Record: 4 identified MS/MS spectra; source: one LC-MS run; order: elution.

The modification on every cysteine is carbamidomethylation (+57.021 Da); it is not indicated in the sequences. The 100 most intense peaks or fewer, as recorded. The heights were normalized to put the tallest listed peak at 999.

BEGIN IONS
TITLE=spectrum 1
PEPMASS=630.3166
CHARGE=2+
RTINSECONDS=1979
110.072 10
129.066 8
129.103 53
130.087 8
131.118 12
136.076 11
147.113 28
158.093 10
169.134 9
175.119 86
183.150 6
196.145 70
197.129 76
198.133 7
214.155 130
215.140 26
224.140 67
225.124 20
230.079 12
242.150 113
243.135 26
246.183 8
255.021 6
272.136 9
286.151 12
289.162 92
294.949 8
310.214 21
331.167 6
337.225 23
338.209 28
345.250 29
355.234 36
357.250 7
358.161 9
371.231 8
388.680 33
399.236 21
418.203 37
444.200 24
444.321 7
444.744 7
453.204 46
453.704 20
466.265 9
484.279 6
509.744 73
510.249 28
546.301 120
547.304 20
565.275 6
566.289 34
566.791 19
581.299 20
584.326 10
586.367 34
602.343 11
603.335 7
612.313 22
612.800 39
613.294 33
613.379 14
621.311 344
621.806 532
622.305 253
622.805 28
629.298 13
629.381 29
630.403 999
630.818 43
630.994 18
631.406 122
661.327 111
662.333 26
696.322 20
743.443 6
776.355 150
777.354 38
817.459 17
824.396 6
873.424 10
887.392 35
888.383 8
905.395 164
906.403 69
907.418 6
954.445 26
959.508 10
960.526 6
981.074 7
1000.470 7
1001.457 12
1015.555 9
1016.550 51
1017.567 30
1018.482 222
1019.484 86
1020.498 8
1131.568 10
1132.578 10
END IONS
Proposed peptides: {"QLLEDDKENR": 0.99}
Precursor error: +2.6 ppm
Protein's organism: Homo sapiens
Residues the ladder does not order: none
Peak identities: 621.806 p-17(2+), 621.311 p-18(2+), 622.305 p-17(2+) isotope, 1018.482 y8, 905.395 y7, 776.355 y6, 214.155 a2, 546.301 y4, 242.150 b2, 661.327 y5, 289.162 y2, 1019.484 y8 isotope, 175.119 y1, 509.744 y8(2+), 906.403 y7 isotope, 224.140 b2-18, 453.204 y7(2+), 777.354 y6 isotope, 418.203 y3, 355.234 b3, 887.392 y7-18, 566.289 y9(2+), 388.680 y6(2+), 510.249 y8(2+) isotope, 338.209 b3-17, 622.805 p-17(2+) 2nd isotope, 954.445 b8-17, 243.135 internal LE, 662.333 y5 isotope, 215.140 internal LE-28, 444.200 y7-18(2+), 337.225 b3-18, 696.322 b6-18, 581.299 b5-18, 547.304 y4 isotope, 225.124 b2-17, 453.704 y7(2+) isotope, 566.791 y9(2+) isotope, 1001.457 y8-17, 1131.568 y9, 1132.578 y9 isotope, 158.093 y1-17, 358.161 internal LED, 272.136 y2-17, 466.265 b4-18, 1000.470 y8-18, 331.167 y5(2+), 484.279 b4

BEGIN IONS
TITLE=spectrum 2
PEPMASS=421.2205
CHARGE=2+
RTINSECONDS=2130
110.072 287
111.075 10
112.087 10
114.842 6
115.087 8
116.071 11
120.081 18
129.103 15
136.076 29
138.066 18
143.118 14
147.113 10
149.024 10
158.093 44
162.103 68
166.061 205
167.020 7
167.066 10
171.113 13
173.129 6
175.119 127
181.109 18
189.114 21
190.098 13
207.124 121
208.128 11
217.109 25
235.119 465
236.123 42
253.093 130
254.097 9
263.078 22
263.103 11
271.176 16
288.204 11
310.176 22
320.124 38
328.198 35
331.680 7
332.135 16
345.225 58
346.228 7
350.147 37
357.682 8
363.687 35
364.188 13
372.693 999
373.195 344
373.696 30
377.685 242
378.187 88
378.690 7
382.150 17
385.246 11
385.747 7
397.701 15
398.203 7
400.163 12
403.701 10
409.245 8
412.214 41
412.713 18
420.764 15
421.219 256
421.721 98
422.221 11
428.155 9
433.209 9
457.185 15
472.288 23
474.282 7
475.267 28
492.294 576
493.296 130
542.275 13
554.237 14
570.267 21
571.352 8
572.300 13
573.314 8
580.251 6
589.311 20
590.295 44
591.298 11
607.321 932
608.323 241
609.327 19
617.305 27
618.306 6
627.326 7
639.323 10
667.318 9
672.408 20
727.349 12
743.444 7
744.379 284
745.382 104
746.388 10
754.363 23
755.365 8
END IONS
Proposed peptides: {"PHDFGLR": 0.99}
Precursor error: +2.6 ppm
Protein's organism: Homo sapiens
Residues the ladder does not order: none
Peak identities: 372.693 y6(2+), 607.321 y5, 492.294 y4, 235.119 b2, 373.195 y6(2+) isotope, 110.072 imm H, 744.379 y6, 421.219 p(2+), 608.323 y5 isotope, 253.093 internal HD, 493.296 y4 isotope, 175.119 y1, 207.124 a2, 745.382 y6 isotope, 421.721 p(2+) isotope, 345.225 y3, 158.093 y1-17, 590.295 y5-17, 236.123 b2 isotope, 412.214 p-18(2+), 320.124 internal DFG, 350.147 b3, 363.687 y6-18(2+), 328.198 y3-17, 373.696 y6(2+) 2nd isotope, 475.267 y4-17, 217.109 b2-18, 589.311 y5-18, 609.327 y5 2nd isotope, 120.081 imm F, 412.713 p-18(2+) isotope, 332.135 b3-18, 271.176 y2-17, 457.185 internal HDFG, 143.118 internal GL-28, 554.237 b5, 364.188 y6-18(2+) isotope, 171.113 internal GL, 727.349 y6-17, 400.163 internal HDF, 591.298 y5-17 isotope, 288.204 y2, 263.103 internal DF, 422.221 p(2+) 2nd isotope, 208.128 a2 isotope, 746.388 y6 2nd isotope, 639.323 a6, 111.075 imm H isotope, 112.087 imm R-17, 254.097 internal HD isotope, 667.318 b6, 433.209 internal DFGL, 474.282 y4-18, 346.228 y3 isotope

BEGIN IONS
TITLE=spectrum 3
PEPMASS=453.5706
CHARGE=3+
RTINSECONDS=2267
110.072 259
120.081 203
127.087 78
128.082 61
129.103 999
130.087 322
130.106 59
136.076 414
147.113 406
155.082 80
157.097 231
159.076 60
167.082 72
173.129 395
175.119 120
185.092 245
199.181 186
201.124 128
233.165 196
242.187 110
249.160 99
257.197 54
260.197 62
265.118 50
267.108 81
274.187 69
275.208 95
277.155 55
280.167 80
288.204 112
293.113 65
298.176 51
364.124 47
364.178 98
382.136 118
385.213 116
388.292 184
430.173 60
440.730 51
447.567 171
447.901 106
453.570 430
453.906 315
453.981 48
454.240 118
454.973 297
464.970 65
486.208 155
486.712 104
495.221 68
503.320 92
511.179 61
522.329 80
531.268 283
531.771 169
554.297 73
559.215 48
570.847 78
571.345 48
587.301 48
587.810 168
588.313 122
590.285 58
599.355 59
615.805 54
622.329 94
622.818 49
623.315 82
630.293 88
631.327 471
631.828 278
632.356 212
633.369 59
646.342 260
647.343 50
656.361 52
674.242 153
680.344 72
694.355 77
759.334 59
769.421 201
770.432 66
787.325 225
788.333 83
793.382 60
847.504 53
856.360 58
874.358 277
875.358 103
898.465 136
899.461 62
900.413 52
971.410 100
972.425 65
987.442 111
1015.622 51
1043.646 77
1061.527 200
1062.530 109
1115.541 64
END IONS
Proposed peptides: {"PSIYEHEDIKK": 0.99}
Precursor error: +1.6 ppm
Protein's organism: Homo sapiens
Residues the ladder does not order: none
Peak identities: 129.103 y1-18, 631.327 y10(2+), 453.570 p(3+), 136.076 imm Y, 147.113 y1, 173.129 internal SI-28, 130.087 y1-17, 453.906 p(3+) isotope, 531.268 y8(2+), 631.828 y10(2+) isotope, 110.072 imm H, 185.092 b2, 157.097 a2, 632.356 y5, 769.421 y6, 1061.527 y8, 388.292 y3, 447.567 p-18(3+), 531.771 y8(2+) isotope, 587.810 y9(2+), 486.208 b8(2+), 898.465 y7, 201.124 internal SI, 588.313 y9(2+) isotope, 454.240 p(3+) 2nd isotope, 382.136 internal HED, 385.213 y6(2+), 242.187 internal IK, 1062.530 y8 isotope, 447.901 p-18(3+) isotope, 486.712 b8(2+) isotope, 971.410 b8, 249.160 internal IY-28, 364.178 b6(2+), 275.208 y2, 503.320 y4, 267.108 internal EH, 280.167 b3-18, 167.082 b2-18, 495.221 internal HEDI, 770.432 y6 isotope, 293.113 internal YE, 899.461 y7 isotope, 511.179 internal EHED, 430.173 internal YEH, 130.106 y1-18 isotope, 590.285 b5, 277.155 internal IY, 257.197 y2-18, 298.176 b3, 440.730 y7-18(2+), 265.118 internal YE-28, 622.818 y10-17(2+), 559.215 internal YEHE, 364.124 internal HED-18

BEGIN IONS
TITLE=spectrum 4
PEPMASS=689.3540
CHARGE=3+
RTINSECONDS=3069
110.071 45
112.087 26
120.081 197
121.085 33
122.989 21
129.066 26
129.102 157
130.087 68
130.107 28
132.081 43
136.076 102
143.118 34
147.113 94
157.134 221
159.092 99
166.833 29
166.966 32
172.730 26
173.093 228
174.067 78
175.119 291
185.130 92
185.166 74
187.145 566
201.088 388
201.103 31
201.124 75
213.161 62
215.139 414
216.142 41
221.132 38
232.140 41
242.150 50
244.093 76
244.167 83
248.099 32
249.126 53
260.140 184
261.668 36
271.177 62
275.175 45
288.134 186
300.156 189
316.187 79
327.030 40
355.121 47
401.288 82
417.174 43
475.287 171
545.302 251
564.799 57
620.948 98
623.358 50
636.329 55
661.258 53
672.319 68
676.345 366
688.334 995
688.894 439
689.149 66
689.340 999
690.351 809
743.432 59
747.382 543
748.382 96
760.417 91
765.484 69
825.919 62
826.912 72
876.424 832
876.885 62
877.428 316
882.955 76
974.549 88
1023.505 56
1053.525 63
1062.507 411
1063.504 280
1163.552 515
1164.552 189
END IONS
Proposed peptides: {"(+42.01)-APGAPPRTLTWEAMEQIR": 0.90}
Precursor error: -0.6 ppm
Protein's organism: Homo sapiens
Residues the ladder does not order: A1-L9, E15-I17
Peak identities: 876.424 y7, 747.382 y6, 1163.552 y9, 1062.507 y8, 676.345 y5, 877.428 y7 isotope, 175.119 y1, 1063.504 y8 isotope, 545.302 y4, 1164.552 y9 isotope, 159.092 imm W, 748.382 y6 isotope, 316.187 internal TLT, 271.177 y2-17, 417.174 internal TWE, 112.087 imm R-17

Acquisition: Species: Homo sapiens. The experiment used HCD for fragmentation.